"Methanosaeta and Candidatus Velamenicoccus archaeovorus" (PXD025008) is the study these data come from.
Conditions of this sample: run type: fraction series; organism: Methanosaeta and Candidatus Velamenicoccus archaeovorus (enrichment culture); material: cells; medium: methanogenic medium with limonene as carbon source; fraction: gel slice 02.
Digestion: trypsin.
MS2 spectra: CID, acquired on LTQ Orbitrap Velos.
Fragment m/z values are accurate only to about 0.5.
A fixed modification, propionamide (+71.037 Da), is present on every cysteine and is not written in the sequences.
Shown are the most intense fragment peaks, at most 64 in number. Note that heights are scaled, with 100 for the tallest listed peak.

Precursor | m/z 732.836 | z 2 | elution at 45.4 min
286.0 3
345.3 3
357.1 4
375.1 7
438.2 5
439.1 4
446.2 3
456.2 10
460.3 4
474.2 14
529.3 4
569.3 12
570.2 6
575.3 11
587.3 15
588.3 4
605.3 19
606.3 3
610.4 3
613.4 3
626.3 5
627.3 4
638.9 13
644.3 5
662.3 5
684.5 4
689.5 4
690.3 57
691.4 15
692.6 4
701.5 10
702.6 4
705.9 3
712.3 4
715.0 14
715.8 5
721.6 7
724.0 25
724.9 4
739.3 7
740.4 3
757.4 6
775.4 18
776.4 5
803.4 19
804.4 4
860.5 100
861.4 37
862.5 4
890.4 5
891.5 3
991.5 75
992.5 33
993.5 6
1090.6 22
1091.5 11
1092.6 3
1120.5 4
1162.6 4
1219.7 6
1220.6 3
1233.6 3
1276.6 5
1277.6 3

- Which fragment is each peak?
  345.3 y3, 460.3 y4, 575.3 y5, 690.3 y6, 803.4 y7, 860.5 y8, 991.5 y9, 1090.6 y10, 1219.7 y11, 610.4 y11^2, 1276.6 y12, 638.9 y12^2, 689.5 y13^2, 375.1 b4, 474.2 b5, 605.3 b6, 662.3 b7, 775.4 b8, 890.4 b9, 1120.5 b11, 1233.6 b12, 357.1 b4-H2O, 456.2 b5-H2O, 587.3 b6-H2O, 644.3 b7-H2O, 757.4 b8-H2O, 446.2 a5, 724.0 precursor-H2O^2, 606.3 b6 iso1, 691.4 y6 iso1, 776.4 b8 iso1, 804.4 y7 iso1, 861.4 y8 iso1, 891.5 b9 iso1, 992.5 y9 iso1, 1091.5 y10 iso1, 1220.6 y11 iso1, 1277.6 y12 iso1

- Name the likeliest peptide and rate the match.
    STGEVMGIDDDLGR - 99%

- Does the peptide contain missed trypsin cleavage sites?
  No missed cleavages.

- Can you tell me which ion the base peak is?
  m/z 860.5: y8, the last 8 residues (GIDDDLGR), charge 1+.

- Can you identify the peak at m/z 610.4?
  Ion y11^2 is the peak at m/z 610.4: the last 11 residues (EVMGIDDDLGR), charge 2+.

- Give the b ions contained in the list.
  b4, b5, b6, b7, b8, b9, b11 and b12.